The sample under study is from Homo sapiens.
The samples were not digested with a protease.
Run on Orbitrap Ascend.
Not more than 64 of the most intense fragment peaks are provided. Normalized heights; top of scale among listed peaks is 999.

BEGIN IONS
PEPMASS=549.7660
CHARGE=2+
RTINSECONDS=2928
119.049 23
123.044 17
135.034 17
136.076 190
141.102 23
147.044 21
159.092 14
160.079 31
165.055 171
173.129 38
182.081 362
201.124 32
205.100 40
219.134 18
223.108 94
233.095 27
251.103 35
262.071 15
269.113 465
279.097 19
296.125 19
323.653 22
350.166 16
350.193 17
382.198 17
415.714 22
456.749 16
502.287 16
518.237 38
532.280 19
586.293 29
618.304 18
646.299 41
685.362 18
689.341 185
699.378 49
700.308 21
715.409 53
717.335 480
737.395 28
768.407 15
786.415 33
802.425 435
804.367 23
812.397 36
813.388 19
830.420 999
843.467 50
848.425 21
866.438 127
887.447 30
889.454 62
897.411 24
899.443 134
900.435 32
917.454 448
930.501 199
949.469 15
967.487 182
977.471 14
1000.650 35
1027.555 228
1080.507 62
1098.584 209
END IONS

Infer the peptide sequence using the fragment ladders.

The precursor ion at m/z 549.7660 carries charge 2+, so its neutral mass is 1097.517 Da.

y ions, from the C-terminus, starting at water plus a proton (19.018):
y1 182.081: +163.063 = Y
y2 269.113: +87.032 = S
y3 382.198: +113.085 = L/I
y 737.395: +355.197 = a gap of unknown composition
y 866.438: +129.043 = E
y 967.487: +101.049 = T
From the last y ion to the intact peptide (MH+): 131.04 = M

b series, read from the N-terminus, starting from a proton (1.007):
b2 233.095: +232.088 = a gap, perhaps M + T
b4 518.237: +285.142 = a gap, perhaps E + R, or V + W
b5 646.299: +128.062 = Q
b6 717.335: +71.036 = A
b7 830.420: +113.085 = L/I
b8 917.454: +87.034 = S
(MH+ - H2O) less the final b ion: 163.06 = Y

Joining the ladders at b 518.237 and y 737.395: 156.10 = R

The sequence assigned to this spectrum is MTERQALSY, and its computed mass is 1097.518 Da. The masses do not tell L from I, so that choice is not read from the ladders.

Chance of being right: 0.99
Ion assignments: y1 182.081 | y2 269.113 | y3 382.198 | y6 737.395 | y7 866.438 | y8 967.487 | b2 233.095 | b4 518.237 | b5 646.299 | b5(2+) 323.653 | b6 717.335 | b7 830.420 | b7(2+) 415.714 | b8 917.454 | y2-H2O 251.103 | y7-H2O 848.425 | y8-H2O 949.469 | b6-NH3 700.308 | b6-H2O(2+) 350.166 | b7-NH3 813.388 | b8-H2O 899.443 | a2 205.100 | a5 618.304 | a6 689.341 | a7 802.425 | a8 889.454 | int(LS-CO) 173.129 | int(LS) 201.124 | immonium Y 136.076